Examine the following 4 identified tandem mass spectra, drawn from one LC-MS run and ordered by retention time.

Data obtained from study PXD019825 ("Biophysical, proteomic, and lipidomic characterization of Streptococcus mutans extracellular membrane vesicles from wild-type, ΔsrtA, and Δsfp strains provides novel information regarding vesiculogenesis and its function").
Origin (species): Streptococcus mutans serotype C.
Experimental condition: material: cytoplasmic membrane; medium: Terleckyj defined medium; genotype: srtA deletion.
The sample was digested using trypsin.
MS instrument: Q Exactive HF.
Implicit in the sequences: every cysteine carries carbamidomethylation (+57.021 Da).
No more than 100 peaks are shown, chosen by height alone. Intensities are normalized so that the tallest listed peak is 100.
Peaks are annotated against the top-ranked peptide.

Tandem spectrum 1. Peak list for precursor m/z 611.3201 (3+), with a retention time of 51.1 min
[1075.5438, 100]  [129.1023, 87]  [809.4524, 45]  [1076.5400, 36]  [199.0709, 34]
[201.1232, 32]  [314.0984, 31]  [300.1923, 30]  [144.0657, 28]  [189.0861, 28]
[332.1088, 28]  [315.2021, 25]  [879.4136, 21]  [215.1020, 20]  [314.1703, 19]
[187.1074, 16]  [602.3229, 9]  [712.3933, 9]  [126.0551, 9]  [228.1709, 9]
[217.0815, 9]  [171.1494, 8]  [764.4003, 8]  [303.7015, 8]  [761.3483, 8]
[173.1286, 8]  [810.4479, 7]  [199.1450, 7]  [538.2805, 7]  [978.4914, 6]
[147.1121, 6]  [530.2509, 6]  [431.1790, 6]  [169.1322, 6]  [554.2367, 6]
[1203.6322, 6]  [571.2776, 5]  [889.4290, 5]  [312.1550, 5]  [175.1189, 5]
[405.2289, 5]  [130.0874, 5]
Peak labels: 147.1121 y1+; 315.2021 y3+; 764.4003 y7+; 879.4136 y8+; 978.4914 y9+; 1075.5438 y10+; 538.2805 y10++; 1203.6322 y11+; 602.3229 y11++; 217.0815 b2+; 332.1088 b3+; 431.1790 b4+; 530.2509 b5+; 129.1023 y1-H2O+; 130.0874 y1-NH3+; 201.1232 y2-NH3+; 199.0709 b2-H2O+; 314.0984 b3-H2O+; 189.0861 a2+; 171.1494 internal-VV-CO; 187.1074 internal-DV-CO; 199.1450 internal-VV; 215.1020 internal-DV; 228.1709 internal-VK; 312.1550 internal-PVD; 314.1703 internal-DVV; 1076.5400 y10+ iso1
Rank 1: DTDVVVKPVDSSQFPAK [secure, 99%]
Mass error: +1.2 ppm
Cleavages seen: 11 of 16
Residues the ladder does not order: D1-T2, S11-F14, P15-A16

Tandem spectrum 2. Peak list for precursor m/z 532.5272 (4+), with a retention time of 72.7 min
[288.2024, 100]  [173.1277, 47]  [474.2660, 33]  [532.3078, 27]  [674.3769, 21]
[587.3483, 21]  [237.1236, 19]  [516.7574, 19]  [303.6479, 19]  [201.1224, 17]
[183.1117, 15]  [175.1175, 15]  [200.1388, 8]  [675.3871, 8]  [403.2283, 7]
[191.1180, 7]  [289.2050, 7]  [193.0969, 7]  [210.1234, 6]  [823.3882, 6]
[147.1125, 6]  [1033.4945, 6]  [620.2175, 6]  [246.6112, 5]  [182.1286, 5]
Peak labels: 175.1175 y1+; 288.2024 y2+; 403.2283 y3+; 474.2660 y4+; 587.3483 y5+; 674.3769 y6+; 210.1234 b2-H2O+; 1033.4945 b9-NH3+; 516.7574 b9-H2O++; 200.1388 a2+; 173.1277 internal-SI-CO; 183.1117 internal-SI-H2O; 201.1224 internal-SI; 289.2050 y2+ iso1
Rank 1: QVILTDHNEFQQSIADIR [probable, 90%]
Mass error: +1.9 ppm
Cleavages seen: 6 of 17
From protein: Probable manganese-dependent inorganic pyrophosphatase (ppaC, O68579)
Residues the ladder does not order: Q1-Q12

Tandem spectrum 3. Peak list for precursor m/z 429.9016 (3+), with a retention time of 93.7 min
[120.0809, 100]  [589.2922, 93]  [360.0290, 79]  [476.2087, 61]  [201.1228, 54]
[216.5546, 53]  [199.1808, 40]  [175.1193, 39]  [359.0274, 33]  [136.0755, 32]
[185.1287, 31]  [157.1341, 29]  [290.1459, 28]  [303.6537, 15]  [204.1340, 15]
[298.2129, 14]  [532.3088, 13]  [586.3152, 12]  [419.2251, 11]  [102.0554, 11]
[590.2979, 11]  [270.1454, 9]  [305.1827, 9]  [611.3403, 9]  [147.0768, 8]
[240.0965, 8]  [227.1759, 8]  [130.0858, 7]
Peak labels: 175.1193 y1+; 290.1459 y2+; 476.2087 y4+; 589.2922 y5+; 586.3152 b6+; 270.1454 b3-H2O+; 147.0768 a2+; 298.2129 internal-AIL; 102.0554 immonium E; 590.2979 y5+ iso1
Rank 1: SSLINAILGEDR [probable, 90%]
Mass error: -0.0 ppm
Cleavages seen: 5 of 11
From protein: GTPase Der (der, Q8DS90)
Residues the ladder does not order: S1-A6, G9-E10

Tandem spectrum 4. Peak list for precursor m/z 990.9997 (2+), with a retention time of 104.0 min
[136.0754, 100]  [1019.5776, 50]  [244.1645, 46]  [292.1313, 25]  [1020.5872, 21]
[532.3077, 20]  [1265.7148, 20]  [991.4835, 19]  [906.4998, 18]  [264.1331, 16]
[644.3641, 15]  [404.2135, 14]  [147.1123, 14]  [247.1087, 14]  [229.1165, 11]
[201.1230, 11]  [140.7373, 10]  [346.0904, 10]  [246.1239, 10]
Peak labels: 147.1123 y1+; 404.2135 y3+; 532.3077 y4+; 906.4998 y7+; 1019.5776 y8+; 1265.7148 y10+; 229.1165 b2+; 201.1230 a2+; 1020.5872 y8+ iso1
Rank 1: IDDDEQFVLNFLKQEK [probable, 90%]
Mass error: +0.4 ppm
Cleavages seen: 7 of 15
From protein: alanine transaminase (IGS65_009315, A0AAX1K5F5)
Residues the ladder does not order: I1-D2, D3-Q6, F7-V8, N10-L12, Q14-E15